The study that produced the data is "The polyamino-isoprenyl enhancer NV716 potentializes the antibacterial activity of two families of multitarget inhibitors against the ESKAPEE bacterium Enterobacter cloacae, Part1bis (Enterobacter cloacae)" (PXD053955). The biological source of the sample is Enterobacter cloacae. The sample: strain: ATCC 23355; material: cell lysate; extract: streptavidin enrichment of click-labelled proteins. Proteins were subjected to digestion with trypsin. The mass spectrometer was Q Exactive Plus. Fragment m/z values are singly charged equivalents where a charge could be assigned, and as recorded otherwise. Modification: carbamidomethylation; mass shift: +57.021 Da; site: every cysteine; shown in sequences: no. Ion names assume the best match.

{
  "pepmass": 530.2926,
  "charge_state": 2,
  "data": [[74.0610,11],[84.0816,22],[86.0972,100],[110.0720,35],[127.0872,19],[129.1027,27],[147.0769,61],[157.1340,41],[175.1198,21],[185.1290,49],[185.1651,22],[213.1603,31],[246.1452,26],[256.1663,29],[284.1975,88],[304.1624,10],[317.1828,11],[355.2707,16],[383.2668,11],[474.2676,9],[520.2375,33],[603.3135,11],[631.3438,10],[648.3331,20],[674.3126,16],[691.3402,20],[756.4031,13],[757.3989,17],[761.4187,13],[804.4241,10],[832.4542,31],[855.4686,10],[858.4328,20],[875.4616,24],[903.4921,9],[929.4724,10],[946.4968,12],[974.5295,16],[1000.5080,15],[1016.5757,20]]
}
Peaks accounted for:
175.1198  y1 +R
304.1624  y2 +E
520.2375  y4 +SE
691.3402  y5 +K[Carbamyl]
804.4241  y6 +I
875.4616  y7 +A
946.4968  y8 +A
185.1290  b2 +IA
256.1663  b3 +A
674.3126  y5-NH3
858.4328  y7-NH3
929.4724  y8-NH3
157.1340  a2
86.0972  imm. L/I
Top hit: IAAIK[Carbamyl]SEER [very likely]
Modifications: carbamylation on K5; Error: -1.3 ppm; Explained intensity: 41%; From protein: Uncharacterized protein (HWQ14_14500, A0A7H8UG22); Species: Enterobacter cloacae; Observed mass: 1058.571 Da